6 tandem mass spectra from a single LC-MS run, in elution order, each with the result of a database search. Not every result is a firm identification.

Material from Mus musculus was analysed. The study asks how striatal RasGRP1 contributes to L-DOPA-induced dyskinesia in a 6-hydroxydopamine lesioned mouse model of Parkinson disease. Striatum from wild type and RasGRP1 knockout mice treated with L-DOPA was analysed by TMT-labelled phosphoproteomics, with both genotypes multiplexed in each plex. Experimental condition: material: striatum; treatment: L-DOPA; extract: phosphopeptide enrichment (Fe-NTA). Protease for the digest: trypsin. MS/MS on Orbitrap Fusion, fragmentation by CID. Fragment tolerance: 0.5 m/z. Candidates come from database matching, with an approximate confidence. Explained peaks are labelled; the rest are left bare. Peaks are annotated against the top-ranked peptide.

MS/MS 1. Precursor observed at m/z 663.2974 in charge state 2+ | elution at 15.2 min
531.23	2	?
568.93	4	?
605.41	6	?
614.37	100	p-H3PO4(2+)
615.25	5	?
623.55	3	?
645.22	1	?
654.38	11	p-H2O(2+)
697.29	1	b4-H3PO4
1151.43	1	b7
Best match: [TMT6plex]-HTC[Carbamidomethyl]S[Phospho]NLER
Estimated probability: 0.55
Also possible: [TMT6plex]-HT[Phospho]C[Carbamidomethyl]SNLER, 0.35
These differ only in where the modification sits.
Observed mass: 1324.580 Da

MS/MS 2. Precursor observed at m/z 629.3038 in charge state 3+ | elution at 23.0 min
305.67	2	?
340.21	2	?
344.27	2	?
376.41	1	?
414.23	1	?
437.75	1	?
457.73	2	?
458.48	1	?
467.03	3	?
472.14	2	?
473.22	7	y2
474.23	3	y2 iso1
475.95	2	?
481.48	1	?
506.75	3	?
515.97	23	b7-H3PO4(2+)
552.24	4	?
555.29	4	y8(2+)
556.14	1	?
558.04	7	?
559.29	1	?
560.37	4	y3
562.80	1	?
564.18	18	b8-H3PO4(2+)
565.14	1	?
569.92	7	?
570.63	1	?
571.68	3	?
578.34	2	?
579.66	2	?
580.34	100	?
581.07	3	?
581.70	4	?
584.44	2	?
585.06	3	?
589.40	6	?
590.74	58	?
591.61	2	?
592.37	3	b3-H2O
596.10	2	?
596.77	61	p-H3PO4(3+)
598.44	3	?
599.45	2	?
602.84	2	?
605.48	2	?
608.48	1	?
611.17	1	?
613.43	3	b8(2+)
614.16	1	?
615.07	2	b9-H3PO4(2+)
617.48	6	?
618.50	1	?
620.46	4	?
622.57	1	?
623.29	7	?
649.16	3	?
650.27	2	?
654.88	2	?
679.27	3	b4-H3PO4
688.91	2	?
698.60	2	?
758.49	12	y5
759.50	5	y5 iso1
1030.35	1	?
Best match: [TMT6plex]-RHSS[Phospho]PSS[Phospho]PTSPK[TMT6plex]
Estimated probability: 0.85
Also possible: [TMT6plex]-RHS[Phospho]SPSS[Phospho]PTSPK[TMT6plex], 0.10; [TMT6plex]-RHSS[Phospho]PS[Phospho]SPTSPK[TMT6plex], 0.05
These differ only in where the modification sits.
Precursor mass error: -0.3 ppm | Cleavages seen: 5 of 11 | Observed mass: 1884.890 Da

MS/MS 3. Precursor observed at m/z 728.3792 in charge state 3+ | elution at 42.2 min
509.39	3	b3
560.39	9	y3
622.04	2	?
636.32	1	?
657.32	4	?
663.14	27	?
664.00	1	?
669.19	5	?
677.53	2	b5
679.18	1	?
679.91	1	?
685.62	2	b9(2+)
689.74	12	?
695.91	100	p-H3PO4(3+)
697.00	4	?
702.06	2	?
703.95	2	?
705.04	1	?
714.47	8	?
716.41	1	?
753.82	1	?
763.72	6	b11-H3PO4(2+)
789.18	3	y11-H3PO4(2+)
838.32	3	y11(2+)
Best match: [TMT6plex]-HAAPAPS[Phospho]AK[TMT6plex]SS[Phospho]PSK[TMT6plex]
Estimated probability: 0.90
Also possible: [TMT6plex]-HAAPAPS[Phospho]AK[TMT6plex]S[Phospho]SPSK[TMT6plex], 0.05
These differ only in where the modification sits.
Precursor mass error: +0.0 ppm | Cleavages seen: 4 of 13 | Observed mass: 2182.116 Da

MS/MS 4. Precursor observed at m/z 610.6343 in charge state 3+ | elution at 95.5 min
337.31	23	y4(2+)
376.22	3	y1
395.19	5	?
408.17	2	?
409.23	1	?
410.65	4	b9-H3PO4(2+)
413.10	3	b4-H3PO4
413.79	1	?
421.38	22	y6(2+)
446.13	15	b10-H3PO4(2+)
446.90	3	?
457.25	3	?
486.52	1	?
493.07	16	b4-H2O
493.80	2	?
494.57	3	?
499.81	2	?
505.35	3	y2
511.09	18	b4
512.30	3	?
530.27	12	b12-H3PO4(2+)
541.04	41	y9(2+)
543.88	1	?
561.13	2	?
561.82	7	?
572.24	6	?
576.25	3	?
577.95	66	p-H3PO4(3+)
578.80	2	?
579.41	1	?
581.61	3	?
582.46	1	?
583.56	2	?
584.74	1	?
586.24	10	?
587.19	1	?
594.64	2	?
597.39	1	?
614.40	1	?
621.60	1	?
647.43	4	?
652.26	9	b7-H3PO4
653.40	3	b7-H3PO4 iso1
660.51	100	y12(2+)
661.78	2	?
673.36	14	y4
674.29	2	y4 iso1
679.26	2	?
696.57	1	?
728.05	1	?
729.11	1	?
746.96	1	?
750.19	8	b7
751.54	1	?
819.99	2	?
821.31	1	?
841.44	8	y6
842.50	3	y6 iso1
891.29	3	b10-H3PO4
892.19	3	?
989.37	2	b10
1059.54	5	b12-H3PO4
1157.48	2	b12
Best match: [Acetyl]-S[Phospho]ETAPAAPAAPAPAEK[TMT6plex]
Estimated probability: 0.90
Also possible: [Acetyl]-SET[Phospho]APAAPAAPAPAEK[TMT6plex], 0.05
These differ only in where the modification sits.
Precursor mass error: -0.0 ppm | Cleavages seen: 6 of 15 | Observed mass: 1828.881 Da

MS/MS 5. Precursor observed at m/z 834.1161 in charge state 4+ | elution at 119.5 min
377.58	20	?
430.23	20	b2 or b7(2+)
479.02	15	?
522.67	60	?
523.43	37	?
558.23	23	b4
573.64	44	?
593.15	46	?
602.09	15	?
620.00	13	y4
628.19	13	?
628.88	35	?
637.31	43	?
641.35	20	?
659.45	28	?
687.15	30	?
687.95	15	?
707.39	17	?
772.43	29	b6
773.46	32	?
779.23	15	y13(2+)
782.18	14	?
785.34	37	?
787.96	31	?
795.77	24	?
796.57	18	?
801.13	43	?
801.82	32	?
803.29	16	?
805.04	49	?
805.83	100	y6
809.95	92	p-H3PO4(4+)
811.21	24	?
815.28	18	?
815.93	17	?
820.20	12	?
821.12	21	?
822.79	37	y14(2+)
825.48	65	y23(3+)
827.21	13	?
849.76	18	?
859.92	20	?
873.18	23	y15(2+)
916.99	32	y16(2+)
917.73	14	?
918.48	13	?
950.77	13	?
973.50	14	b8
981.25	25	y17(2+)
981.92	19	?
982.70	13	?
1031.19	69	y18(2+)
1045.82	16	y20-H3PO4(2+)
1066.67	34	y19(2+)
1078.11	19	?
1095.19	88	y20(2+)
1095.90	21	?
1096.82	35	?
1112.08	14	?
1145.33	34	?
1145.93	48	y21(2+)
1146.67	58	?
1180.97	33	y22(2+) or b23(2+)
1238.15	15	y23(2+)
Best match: [TMT6plex]-AEGATLSNATGAVESTSQAGDRGS[Phospho]VSSY[Phospho]DR
Estimated probability: 0.15
Also possible: [TMT6plex]-AEGATLSNATGAVESTSQAGDRGS[Phospho]VSS[Phospho]YDR, 0.10; [TMT6plex]-AEGATLSNATGAVESTS[Phospho]QAGDRGSVSS[Phospho]YDR, 0.10; [TMT6plex]-AEGATLSNATGAVESTS[Phospho]QAGDRGSVS[Phospho]SYDR, 0.10
These differ only in where the modification sits.
Observed mass: 3332.435 Da

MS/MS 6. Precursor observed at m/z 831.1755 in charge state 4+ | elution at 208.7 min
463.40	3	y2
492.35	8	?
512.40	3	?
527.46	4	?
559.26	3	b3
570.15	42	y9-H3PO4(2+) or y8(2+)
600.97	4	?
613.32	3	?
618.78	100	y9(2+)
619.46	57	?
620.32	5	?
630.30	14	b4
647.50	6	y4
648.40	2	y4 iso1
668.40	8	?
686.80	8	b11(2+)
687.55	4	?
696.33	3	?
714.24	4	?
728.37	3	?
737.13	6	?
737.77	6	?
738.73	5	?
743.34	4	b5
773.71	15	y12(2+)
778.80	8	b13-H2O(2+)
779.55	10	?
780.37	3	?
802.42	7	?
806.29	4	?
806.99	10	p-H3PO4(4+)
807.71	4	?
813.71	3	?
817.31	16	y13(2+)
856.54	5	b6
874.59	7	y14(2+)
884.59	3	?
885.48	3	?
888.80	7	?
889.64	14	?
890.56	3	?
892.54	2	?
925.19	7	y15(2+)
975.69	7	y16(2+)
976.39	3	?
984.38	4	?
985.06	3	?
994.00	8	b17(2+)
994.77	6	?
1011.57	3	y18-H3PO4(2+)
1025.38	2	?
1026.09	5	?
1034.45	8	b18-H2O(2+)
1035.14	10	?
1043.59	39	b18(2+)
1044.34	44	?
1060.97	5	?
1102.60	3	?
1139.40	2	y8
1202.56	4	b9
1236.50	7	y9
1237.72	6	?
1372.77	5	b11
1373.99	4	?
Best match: [TMT6plex]-EAEALLQSMGLTTDSPIVPPPMS[Phospho]PSSK[TMT6plex]
Estimated probability: 0.98
Precursor mass error: +1.1 ppm | Cleavages seen: 15 of 26 | Observed mass: 3320.673 Da